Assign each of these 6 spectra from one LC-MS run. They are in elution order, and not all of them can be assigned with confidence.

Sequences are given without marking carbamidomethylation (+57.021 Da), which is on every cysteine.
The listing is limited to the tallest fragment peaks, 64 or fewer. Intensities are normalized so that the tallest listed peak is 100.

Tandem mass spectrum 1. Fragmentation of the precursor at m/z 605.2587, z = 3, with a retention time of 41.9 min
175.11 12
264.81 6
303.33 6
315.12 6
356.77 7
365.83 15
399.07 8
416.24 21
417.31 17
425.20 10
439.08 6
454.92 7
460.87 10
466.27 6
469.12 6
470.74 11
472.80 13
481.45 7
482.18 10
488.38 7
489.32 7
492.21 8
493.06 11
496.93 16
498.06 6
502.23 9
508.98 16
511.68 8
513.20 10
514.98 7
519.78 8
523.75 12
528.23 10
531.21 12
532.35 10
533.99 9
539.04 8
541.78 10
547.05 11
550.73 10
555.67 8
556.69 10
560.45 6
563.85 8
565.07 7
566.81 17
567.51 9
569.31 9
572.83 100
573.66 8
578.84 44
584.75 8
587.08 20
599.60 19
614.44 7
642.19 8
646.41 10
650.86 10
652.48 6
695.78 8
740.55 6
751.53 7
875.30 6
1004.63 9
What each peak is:
y1 +R: 175.11
y2 +Q: 303.33
y3 +L: 416.24
y4 +D: 531.21
y5 +D: 646.41
y7 +ND: 875.30
y9++ +DE: 560.45
b3 +RGT: 315.12
b5 +GR: 528.23
b10++: 584.75
b11++ +D: 642.19
y4-H2O: 513.20
b7-H3PO4++: 356.77
b12-H3PO4++: 650.86
parent-H3PO4+++: 572.83
parent-H2O+++: 599.60
ID: RGTGRS[Phospho]DENDDDLQR, probability 85%; or RGT[Phospho]GRSDENDDDLQR, probability 10%
The site of the modification is ambiguous.

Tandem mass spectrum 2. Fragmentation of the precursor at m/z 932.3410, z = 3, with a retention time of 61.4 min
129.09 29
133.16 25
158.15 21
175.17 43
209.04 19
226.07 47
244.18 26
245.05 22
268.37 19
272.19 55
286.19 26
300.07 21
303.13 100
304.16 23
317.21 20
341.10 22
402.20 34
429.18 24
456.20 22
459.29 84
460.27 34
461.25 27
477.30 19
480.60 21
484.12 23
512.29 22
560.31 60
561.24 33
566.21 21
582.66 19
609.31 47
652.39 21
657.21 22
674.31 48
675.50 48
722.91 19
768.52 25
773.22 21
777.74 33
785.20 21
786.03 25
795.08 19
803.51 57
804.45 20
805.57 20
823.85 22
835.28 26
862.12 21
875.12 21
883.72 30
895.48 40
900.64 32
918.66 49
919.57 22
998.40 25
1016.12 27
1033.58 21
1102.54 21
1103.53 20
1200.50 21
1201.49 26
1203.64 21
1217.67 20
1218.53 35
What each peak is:
y1 +R: 175.17
y2 +Q: 303.13
y3 +V: 402.20
y4 +G: 459.29
y5 +T: 560.31
y6 +N: 674.31
y7 +E: 803.51
y8 +D: 918.66
y9 +D: 1033.58
y10 +S[Phospho]: 1200.50
y13++ +NDD: 773.22
y17++: 1016.12
y1-NH3: 158.15
y2-NH3: 286.19
y10-H3PO4: 1102.54
y11-H3PO4++: 609.31
b3-H2O: 272.19
y4 isotope: 460.27
y7 isotope: 804.45
y8 isotope: 919.57
ID: MSACNSNENNENDDS[Phospho]DDENTGVQR, probability 85%; or MS[Phospho]ACNSNENNENDDSDDENTGVQR, probability 5%; or MSACNS[Phospho]NENNENDDSDDENTGVQR, probability 5%
The site of the modification is ambiguous.

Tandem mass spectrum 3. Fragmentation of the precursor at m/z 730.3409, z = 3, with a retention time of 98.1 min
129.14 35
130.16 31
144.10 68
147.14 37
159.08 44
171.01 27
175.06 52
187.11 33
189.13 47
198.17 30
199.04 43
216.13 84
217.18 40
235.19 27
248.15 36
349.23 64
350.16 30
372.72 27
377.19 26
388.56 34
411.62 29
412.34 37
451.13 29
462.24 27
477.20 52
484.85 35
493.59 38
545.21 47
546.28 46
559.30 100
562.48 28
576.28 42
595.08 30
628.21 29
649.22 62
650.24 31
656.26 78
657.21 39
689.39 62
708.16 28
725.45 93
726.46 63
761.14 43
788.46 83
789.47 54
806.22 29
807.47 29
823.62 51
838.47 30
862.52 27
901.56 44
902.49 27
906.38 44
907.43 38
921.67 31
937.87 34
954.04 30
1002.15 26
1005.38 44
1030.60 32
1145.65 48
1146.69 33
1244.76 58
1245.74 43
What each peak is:
y1 +K: 147.14
y2 +T: 248.15
y3 +T: 349.23
y5 +PI: 559.30
y7 +PS[Phospho]: 823.62
y10++ +LTI: 576.28
b7: 788.46
y1-H2O: 129.14
y7-H3PO4: 725.45
y8-H3PO4: 838.47
a2: 189.13
y4 or y12-H2O+++: 462.24
b7 isotope: 789.47
ID: DTNNDNNNHLTIPS[Phospho]PITTK, probability 98%

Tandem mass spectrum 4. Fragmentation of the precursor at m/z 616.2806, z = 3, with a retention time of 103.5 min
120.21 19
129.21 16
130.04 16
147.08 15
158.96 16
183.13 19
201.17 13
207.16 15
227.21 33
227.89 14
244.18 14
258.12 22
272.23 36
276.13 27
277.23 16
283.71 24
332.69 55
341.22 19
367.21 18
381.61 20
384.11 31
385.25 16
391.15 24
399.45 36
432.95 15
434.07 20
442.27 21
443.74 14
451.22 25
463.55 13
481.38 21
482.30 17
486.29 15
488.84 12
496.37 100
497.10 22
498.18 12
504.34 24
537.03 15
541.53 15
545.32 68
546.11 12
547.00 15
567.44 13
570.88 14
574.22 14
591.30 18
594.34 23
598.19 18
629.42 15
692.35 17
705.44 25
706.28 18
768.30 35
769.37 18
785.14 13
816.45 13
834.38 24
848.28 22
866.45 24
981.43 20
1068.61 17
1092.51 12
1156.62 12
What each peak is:
y1 +K: 147.08
y2 +E: 276.13
y3 +D: 391.15
y4 +I: 504.34
y5 +S: 591.30
y6 +N: 705.44
y7 +E: 834.38
y8 +F: 981.43
y9 +S: 1068.61
b2 +KD: 244.18
b6: 692.35
b8 +SS: 866.45
y1-NH3: 130.04
y2-H2O: 258.12
y4-H2O: 486.29
b4-H3PO4: 384.11
b6-H3PO4: 594.34
b7-H3PO4++: 341.22
b8-H3PO4: 768.30
F immonium: 120.21
b8-H3PO4 isotope: 769.37
ID: KDGT[Phospho]PISSFENSIDEK, probability 95%

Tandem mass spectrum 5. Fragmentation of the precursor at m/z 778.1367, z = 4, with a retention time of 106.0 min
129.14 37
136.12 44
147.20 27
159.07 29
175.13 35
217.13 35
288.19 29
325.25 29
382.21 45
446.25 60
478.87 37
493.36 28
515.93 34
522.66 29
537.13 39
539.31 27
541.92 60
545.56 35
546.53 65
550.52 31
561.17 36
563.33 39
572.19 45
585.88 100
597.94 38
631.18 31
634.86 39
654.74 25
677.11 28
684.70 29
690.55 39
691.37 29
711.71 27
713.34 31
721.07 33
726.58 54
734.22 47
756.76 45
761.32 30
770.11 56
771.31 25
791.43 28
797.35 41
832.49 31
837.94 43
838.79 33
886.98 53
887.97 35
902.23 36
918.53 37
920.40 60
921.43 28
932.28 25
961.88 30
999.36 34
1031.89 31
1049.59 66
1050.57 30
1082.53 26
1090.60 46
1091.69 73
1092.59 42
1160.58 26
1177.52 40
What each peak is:
y1 +R: 175.13
y2 +L: 288.19
y4 +SA: 446.25
y5 +D: 561.17
y7 +TE: 791.43
y8 +E: 920.40
y9 +E: 1049.59
y10 +Q: 1177.52
b16+++: 597.94
b4-H3PO4: 382.21
y18-NH3++ or y18-H2O++: 961.88
y8 isotope: 921.43
y9 isotope: 1050.57
ID: GRVS[Phospho]PRPNLLPTTSFSAAQEETEDSALR, probability 75%; or GRVSPRPNLLPTTS[Phospho]FSAAQEETEDSALR, probability 5%; or GRVSPRPNLLPT[Phospho]TSFSAAQEETEDSALR, probability 5%; or GRVSPRPNLLPTTSFS[Phospho]AAQEETEDSALR, probability 5%
The site of the modification is ambiguous.

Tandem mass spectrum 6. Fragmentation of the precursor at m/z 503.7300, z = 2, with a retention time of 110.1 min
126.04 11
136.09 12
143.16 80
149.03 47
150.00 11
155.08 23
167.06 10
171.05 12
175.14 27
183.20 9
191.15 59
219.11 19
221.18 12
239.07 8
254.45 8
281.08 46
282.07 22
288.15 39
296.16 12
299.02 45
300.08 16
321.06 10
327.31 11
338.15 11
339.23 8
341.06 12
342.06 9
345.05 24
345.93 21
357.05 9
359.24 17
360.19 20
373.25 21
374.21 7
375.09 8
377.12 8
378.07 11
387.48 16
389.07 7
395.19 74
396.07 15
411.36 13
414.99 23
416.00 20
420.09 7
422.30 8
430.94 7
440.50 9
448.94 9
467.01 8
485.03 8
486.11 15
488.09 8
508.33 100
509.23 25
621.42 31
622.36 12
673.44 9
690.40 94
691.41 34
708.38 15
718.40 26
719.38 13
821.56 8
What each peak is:
y1 +R: 175.14
y2 +Y: 338.15
y3 +G: 395.19
y4 +L: 508.33
y5 +L: 621.42
b2 +SM: 219.11
y3-H2O: 377.12
y6-H3PO4: 690.40
y7-H3PO4: 821.56
b3-H3PO4: 288.15
a2: 191.15
Y immonium: 136.09
y3 isotope: 396.07
y4 isotope: 509.23
y5 isotope: 622.36
y6-H3PO4 isotope: 691.41
ID: SMS[Phospho]LLGYR, probability 70%; or S[Phospho]MSLLGYR, probability 25%
The site of the modification is ambiguous.

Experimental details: Sample source (organism): Saccharomyces cerevisiae. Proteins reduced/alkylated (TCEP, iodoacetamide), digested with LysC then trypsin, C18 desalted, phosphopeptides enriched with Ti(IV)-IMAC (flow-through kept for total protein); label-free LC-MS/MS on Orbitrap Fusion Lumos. Proteolysis was carried out with trypsin. The experiment used Orbitrap Fusion Lumos as its mass spectrometer. Fragment m/z values are accurate only to about 0.5.